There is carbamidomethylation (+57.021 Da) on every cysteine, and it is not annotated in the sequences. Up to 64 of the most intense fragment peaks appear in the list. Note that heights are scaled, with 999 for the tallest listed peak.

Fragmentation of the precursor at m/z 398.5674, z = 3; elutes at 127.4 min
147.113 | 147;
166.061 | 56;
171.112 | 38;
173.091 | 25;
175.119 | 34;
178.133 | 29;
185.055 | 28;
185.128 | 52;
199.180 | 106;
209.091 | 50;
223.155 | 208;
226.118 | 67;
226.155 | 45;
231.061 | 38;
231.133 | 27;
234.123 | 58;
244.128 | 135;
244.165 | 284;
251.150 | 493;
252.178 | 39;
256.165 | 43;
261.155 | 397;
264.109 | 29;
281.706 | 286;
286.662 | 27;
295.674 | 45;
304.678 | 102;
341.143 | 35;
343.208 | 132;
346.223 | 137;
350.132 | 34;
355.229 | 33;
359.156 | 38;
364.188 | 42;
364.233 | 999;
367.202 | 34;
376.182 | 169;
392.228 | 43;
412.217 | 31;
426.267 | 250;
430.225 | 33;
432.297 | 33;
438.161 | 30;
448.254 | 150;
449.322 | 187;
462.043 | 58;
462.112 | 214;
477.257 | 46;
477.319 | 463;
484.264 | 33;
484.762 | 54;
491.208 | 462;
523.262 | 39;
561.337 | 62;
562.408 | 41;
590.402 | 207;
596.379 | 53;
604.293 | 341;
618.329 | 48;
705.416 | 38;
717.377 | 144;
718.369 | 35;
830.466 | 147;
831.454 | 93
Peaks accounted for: 147.113: y1+ +K, 261.155: y2+ +N, 376.182: y3+ +D, 491.208: y4+ +D, 604.293: y5+ +I, 717.377: y6+ +I, 830.466: y7+ +I, 484.264: y8++ +H, 364.233: b3+ +LLH, 477.319: b4+ +I, 590.402: b5+ +I, 244.128: y2-NH3+, 359.156: y3-NH3+, 346.223: b3-H2O+, 199.180: a2+, 449.322: a4+, 562.408: a5+, 223.155: int LH-CO, 231.061: int DD, 251.150: int LH
Leading candidate: LLHIIIDDNK
Estimated confidence: 0.99
Molecular formula: C54H92N14O16; Calculated monoisotopic mass: 1192.6816 Da; Matched intensity: 62%; Protein: Condensin complex subunit 3 (NCAPG, Q9BPX3); Organism: Homo sapiens; Order taken from the database: none

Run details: The sample analysed here came from Homo sapiens. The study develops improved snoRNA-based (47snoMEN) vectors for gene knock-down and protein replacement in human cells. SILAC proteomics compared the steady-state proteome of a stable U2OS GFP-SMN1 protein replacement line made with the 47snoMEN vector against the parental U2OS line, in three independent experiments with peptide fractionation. Conditions of this sample: strain: U2OS; material: whole cell lysate; method: SILAC (light vs heavy arginine), Q Exactive Top10 DDA. Digest: trypsin. These are HCD spectra.